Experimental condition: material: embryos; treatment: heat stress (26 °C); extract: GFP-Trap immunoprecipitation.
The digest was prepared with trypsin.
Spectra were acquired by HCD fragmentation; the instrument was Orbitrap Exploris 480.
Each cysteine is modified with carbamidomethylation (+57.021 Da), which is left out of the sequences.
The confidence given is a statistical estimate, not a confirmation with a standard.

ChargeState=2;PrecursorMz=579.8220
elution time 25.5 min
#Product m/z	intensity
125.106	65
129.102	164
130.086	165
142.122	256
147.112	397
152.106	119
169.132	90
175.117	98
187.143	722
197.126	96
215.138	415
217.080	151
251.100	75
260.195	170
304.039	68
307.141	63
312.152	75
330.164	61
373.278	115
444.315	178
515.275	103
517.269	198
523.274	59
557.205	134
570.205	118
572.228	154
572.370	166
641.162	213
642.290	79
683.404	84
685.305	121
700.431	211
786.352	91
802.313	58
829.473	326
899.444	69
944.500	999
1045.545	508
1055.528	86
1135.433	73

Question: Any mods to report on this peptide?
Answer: No, nothing to report.

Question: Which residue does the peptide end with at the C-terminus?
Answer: Lysine (K).

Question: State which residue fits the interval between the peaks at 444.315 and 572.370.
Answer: The separation is 128.055, consistent with glutamine (Q) at residue mass 128.059.

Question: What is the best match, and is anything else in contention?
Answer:
- LTDEQQALIK - firm

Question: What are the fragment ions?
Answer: 147.112: y1 +K, 260.195: y2 +I, 373.278: y3 +L, 444.315: y4 +A, 572.370: y5 +Q, 700.431: y6 +Q, 829.473: y7 +E, 944.500: y8 +D, 1045.545: y9 +T, 523.274: y9 2+, 215.138: b2 +LT, 330.164: b3 +D, 786.352: b7, 899.444: b8 +L, 129.102: y1-H2O, 130.086: y1-NH3, 683.404: y6-NH3, 197.126: b2-H2O, 312.152: b3-H2O, 187.143: a2, 217.080: internal TD

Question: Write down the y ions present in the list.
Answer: y1, y2, y3, y4, y5, y6, y7, y8 and y9.